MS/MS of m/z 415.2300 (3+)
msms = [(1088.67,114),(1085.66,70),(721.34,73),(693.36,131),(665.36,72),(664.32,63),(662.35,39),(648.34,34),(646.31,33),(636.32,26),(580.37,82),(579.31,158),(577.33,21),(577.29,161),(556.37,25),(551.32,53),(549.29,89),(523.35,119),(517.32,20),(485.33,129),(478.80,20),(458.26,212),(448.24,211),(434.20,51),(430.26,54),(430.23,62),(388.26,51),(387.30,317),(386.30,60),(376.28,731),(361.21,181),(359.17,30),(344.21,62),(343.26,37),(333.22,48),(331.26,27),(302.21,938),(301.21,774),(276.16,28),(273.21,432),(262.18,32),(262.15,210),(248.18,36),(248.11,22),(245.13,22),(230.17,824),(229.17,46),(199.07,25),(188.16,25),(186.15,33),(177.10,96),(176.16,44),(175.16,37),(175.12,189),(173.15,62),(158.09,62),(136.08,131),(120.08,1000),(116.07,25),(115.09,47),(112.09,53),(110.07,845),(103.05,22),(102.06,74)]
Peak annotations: 376.28 -> y1 +K[+229.1629], 523.35 -> y2 +F, 262.18 -> y2++, 580.37 -> y3 +G, 361.21 -> b1 +[+229.1629]-M, 448.24 -> b2 +S, 577.29 -> b3 +E, 664.32 -> b4 +S, 721.34 -> b5 +G, 430.23 -> b2-H2O, 646.31 -> b4-H2O, 333.22 -> a1, 549.29 -> a3, 636.32 -> a4, 102.06 -> Imm-E, 120.08 -> Imm-F, 230.17 -> tag ion
Ranking:
  [+229.1629]-MSESGFK[+229.1629] (99%)
Chemical formula: C49[13C]8H92N10[15N]2O16S
Monoisotopic mass: 1242.6684 Da
Precursor error: -0.2 ppm
Intensity explained: 39%
Cleavages seen: 6 of 6
Protein match: Fibronectin (FN1, P02751)

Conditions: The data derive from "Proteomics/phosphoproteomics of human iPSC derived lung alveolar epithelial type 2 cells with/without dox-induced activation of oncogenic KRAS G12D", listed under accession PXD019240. The material is from Homo sapiens. The sample: strain: iPSC line with NKX2-1 GFP and SFTPC tdTomato reporters; material: iPSC-derived alveolar epithelial type 2 cells; genotype: doxycycline-inducible KRAS G12D in AAVS1; extract: whole proteome; tmt mix: doxycycline vs vehicle. Enzyme: trypsin. Data acquired on Q Exactive HF-X. The software merged each recognised isotope cluster into one peak at charge 1.